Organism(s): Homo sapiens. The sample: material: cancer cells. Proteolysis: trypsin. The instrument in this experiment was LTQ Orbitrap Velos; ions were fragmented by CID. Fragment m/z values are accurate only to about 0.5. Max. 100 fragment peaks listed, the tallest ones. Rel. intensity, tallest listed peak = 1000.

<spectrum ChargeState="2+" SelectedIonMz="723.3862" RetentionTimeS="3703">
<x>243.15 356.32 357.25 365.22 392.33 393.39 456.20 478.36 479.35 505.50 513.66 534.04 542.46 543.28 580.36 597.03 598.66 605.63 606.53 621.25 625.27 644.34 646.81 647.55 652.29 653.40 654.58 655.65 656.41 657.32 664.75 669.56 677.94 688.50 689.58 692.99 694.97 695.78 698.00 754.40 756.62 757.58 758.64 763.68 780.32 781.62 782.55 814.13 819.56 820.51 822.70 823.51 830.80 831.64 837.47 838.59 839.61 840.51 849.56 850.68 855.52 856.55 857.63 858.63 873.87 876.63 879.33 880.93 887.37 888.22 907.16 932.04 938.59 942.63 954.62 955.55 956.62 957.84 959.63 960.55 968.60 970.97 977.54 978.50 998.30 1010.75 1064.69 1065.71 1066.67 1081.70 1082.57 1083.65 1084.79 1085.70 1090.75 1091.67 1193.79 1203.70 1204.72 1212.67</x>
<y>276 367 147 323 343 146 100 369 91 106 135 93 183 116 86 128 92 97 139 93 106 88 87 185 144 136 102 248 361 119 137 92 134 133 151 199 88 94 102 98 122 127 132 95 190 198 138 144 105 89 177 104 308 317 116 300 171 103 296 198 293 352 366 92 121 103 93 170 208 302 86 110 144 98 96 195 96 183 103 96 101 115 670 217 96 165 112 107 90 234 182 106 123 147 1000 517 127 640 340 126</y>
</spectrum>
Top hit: NQILQEELLSMK [secure, 99%]
Chemical formula: C62H108N16O21S; Mass error: -1.2 ppm; Backbone bonds with an ion: 7 of 11; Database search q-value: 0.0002; Source protein: Ankyrin repeat domain-containing protein 26 (ANKRD26, Q9UPS8); Precursor neutral mass: 1444.758 Da; Order not fixed by the main ion series: N1-Q2, S10-K12
Peak identities: b2 at 243.15; b3 at 356.32; y3 at 365.22; y4 at 478.36; y4 isotope at 479.35; b5-NH3 at 580.36; b7-H2O at 837.47; y7 at 849.56; y7 isotope at 850.68; b7 at 855.52; b8 at 968.60; y8 at 977.54; y8 isotope at 978.50; b9-NH3 at 1064.69; b9 at 1081.70; b9 isotope at 1082.57; y9 at 1090.75; y9 isotope at 1091.67; y10 at 1203.70; y10 isotope at 1204.72